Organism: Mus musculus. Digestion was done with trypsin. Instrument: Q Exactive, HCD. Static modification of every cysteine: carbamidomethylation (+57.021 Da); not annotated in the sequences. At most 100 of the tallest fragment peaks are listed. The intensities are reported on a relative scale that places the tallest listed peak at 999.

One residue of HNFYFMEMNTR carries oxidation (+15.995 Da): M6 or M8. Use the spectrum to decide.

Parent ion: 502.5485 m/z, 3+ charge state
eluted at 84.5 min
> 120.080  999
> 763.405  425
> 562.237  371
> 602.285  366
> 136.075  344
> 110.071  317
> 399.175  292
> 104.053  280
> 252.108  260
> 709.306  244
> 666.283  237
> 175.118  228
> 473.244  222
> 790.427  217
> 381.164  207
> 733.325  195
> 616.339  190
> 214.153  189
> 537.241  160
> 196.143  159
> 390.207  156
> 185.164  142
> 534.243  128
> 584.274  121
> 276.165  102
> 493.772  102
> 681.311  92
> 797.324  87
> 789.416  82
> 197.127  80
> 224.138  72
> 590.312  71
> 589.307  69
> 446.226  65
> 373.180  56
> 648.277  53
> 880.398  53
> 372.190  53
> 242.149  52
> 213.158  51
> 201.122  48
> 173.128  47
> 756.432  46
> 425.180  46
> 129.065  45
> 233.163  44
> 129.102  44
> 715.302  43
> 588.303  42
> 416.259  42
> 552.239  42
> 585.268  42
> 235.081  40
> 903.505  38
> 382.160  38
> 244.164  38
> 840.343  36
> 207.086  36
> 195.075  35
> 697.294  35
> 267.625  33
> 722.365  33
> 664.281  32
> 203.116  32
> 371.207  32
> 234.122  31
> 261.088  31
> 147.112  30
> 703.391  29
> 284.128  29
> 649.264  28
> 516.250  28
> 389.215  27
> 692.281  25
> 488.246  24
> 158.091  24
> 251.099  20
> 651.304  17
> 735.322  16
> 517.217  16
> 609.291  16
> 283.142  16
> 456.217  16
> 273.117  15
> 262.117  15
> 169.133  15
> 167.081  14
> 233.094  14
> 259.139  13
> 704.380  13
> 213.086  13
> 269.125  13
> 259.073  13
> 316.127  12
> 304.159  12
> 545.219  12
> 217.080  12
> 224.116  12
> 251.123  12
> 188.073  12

Answer: M8 (HNFYFMEM(ox)NTR). A modification at M8 accounts for y4 at 537.241, y5 at 666.283 and b6 at 840.343, whereas one at M6 does not.

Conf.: 99%
Explained peaks: 104.05: imm. M; 110.07: imm. H; 120.08: imm. F; 136.08: imm. Y; 158.09: y1-NH3; 175.12: y1; 233.09: internal-ME-CO; 234.12: internal-NF-CO; 235.08: b2-NH3; 252.11: b2; 259.14: y2-NH3; 261.09: internal-ME; 262.12: internal-NF; 269.13: y4^2; 276.17: y2; 373.18: y3-NH3; 381.16: b3-H2O; 390.21: y3; 399.18: b3; 425.18: internal-NFY; 473.24: y4-CH4SO; 534.24: a4; 537.24: y4; 562.24: b4; 602.29: y5-CH4SO; 648.28: y5-H2O; 666.28: y5; 681.31: a5; 692.28: b5-NH3; 709.31: b5; 733.33: y6-CH4SO; 797.32: y6; 840.34: b6; 880.40: y7-CH4SO